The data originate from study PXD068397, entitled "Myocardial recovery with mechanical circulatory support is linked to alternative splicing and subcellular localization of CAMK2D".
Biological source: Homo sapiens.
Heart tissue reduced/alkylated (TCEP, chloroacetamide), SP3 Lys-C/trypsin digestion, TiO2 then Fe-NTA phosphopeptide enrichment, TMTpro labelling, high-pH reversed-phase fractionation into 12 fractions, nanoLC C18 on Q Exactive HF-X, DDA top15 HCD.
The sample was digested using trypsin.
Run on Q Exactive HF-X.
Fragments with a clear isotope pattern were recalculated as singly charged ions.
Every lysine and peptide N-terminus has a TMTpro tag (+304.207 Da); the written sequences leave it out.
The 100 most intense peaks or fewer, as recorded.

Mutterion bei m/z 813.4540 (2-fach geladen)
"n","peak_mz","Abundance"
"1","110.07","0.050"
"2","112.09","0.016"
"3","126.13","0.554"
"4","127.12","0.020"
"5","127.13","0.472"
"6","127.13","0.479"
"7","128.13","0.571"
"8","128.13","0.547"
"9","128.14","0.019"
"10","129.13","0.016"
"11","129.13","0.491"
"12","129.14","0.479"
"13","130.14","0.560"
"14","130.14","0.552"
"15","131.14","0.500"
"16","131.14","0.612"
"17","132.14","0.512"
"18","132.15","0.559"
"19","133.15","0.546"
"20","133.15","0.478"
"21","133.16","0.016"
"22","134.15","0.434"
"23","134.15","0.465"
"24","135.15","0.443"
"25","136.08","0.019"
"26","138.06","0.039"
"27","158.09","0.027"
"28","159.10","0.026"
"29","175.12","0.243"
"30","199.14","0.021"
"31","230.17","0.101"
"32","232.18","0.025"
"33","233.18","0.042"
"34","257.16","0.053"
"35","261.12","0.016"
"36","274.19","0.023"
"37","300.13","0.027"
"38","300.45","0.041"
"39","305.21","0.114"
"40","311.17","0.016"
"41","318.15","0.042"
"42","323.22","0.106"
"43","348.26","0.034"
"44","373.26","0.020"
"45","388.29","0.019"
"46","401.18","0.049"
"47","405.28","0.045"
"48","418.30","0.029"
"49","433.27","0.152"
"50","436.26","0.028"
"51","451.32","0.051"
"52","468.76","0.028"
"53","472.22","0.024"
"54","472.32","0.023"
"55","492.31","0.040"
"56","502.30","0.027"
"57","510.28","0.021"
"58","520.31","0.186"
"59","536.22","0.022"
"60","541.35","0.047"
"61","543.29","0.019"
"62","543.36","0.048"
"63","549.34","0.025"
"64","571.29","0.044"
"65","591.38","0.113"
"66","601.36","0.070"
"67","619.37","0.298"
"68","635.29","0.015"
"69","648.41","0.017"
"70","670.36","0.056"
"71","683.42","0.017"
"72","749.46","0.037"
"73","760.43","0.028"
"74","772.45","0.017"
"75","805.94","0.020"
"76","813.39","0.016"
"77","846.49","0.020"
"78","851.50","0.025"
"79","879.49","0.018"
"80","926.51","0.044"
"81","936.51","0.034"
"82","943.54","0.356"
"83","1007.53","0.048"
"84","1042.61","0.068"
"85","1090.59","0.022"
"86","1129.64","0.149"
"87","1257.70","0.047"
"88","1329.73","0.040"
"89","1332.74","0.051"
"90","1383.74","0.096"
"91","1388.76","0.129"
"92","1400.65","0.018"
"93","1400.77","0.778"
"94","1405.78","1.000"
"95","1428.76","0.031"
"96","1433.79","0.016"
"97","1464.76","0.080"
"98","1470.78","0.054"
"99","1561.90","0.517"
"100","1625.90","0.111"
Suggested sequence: QSVPYGM[+15.9949]AVVVR
Reliability: confident, 99%
Next best: none in contention
Elemental formula: C66[13C]7H121N17[15N]2O20S | Monoisotopic mass: 1624.8932 Da | Share of listed intensity explained: 75% | Bonds covered: 10 of 11 | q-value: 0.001 | Species: Homo sapiens | Measured neutral mass: 1624.893 Da | Order not shown by the fragments: P4-Y5
Matched peaks:
175.12 → y1
274.19 → y2
373.26 → y3
472.32 → y4
543.36 → y5
1007.53 → y9
433.27 → b1
520.31 → b2
619.37 → b3
879.49 → b5
936.51 → b6
158.09 → y1-NH3
257.16 → y2-NH3
683.42 → y7-CH4SO
846.49 → y8-CH4SO
943.54 → y9-CH4SO
1042.61 → y10-CH4SO
1129.64 → y11-CH4SO
502.30 → b2-H2O
601.36 → b3-H2O
1090.59 → b8-CH4SO
1433.79 → b11-H2O
405.28 → a1
492.31 → a2
591.38 → a3
851.50 → a5
1625.90 → parent
318.15 → int PYG
536.22 → int PYGM[+15.9949]A
635.29 → int PYGM[+15.9949]AV
112.09 → imm. R-NH3
136.08 → imm. Y
305.21 → tag ion
126.13 → tag reporter
127.12 → tag reporter
127.13 → tag reporter
127.13 → tag reporter
128.13 → tag reporter
128.13 → tag reporter
128.14 → tag reporter
129.13 → tag reporter
129.13 → tag reporter
129.14 → tag reporter
130.14 → tag reporter
130.14 → tag reporter
131.14 → tag reporter
131.14 → tag reporter
132.14 → tag reporter
132.15 → tag reporter
133.15 → tag reporter
133.15 → tag reporter
133.16 → tag reporter
134.15 → tag reporter
134.15 → tag reporter
135.15 → tag reporter